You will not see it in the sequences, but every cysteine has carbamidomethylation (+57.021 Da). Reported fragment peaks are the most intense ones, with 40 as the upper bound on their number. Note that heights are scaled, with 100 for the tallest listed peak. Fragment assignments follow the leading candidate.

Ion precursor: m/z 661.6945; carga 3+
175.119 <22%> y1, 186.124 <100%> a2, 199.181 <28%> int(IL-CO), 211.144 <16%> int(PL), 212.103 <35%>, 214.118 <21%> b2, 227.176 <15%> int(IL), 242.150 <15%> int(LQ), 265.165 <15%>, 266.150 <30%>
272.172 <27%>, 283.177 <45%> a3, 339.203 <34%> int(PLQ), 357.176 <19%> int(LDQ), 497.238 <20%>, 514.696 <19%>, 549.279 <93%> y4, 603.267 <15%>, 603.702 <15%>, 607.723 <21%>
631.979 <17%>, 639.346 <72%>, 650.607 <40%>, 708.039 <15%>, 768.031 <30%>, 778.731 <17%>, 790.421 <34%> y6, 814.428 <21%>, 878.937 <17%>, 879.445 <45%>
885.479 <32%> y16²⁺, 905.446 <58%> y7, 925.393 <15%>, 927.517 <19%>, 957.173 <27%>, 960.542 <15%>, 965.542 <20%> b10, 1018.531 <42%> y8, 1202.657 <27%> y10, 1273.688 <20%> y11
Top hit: NVPLQASAAILDQLSTWR 90%
Mods: none; Matched intensity: 54%; Bonds covered: 8 of 17; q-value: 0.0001; Taxon: Toxoplasma gondii; Neutral mass: 1982.062 Da

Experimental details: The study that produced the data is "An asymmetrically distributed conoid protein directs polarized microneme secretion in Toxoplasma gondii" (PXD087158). Organism of origin: Toxoplasma gondii ME49. Proximity-labelling proteomics in Toxoplasma gondii to map protein neighbourhoods of the inner conoid. CF5-TurboID samples were compared with cytosolic TurboID controls, and N- and C-terminal ICAT TurboID fusions were compared with matching controls, with two to three biological replicates each. Sample conditions: extract: streptavidin enrichment of biotinylated proteins, in-gel tryptic digest. The protein sample was treated with trypsin for digestion.